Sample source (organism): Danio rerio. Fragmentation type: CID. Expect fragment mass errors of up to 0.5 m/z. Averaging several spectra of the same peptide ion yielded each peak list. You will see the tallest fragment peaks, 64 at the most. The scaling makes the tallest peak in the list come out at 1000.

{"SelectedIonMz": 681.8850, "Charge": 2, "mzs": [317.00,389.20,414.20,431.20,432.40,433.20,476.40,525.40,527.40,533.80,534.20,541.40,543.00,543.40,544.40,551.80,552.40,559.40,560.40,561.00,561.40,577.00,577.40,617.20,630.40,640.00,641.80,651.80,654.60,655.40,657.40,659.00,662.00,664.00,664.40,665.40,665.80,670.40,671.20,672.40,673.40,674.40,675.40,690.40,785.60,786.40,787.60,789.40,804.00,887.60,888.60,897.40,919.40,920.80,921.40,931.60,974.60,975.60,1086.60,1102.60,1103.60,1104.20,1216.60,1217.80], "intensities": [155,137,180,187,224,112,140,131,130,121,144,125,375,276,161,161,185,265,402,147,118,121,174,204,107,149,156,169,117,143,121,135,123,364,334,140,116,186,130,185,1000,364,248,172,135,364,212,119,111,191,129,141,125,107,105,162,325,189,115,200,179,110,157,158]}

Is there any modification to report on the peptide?
No, nothing to report.

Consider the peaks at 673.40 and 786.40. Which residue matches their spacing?
The match is leucine or isoleucine (L/I): gap 113.00, residue mass 113.08.

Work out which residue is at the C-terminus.
Residue: lysine (K).

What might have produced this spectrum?
1. LFQSTLLQDGLK (0.99)

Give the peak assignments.
432.40	y4
560.40	y5
673.40	y6
786.40	y7
887.60	y8
974.60	y9
1102.60	y10
551.80	y10++
389.20	b3
476.40	b4
577.40	b5
690.40	b6
931.60	b8
1216.60	b11
655.40	y6-H2O
543.00	y10-H2O++
559.40	b5-H2O
672.40	b6-H2O
1086.60	b10-NH3
674.40	y6 13C
787.60	y7 13C
888.60	y8 13C
975.60	y9 13C

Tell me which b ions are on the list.
b3, b4, b5, b6, b8 and b11.

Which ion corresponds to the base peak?
m/z 673.40 is due to y6, that is, the last 6 residues (LQDGLK), charge 1+.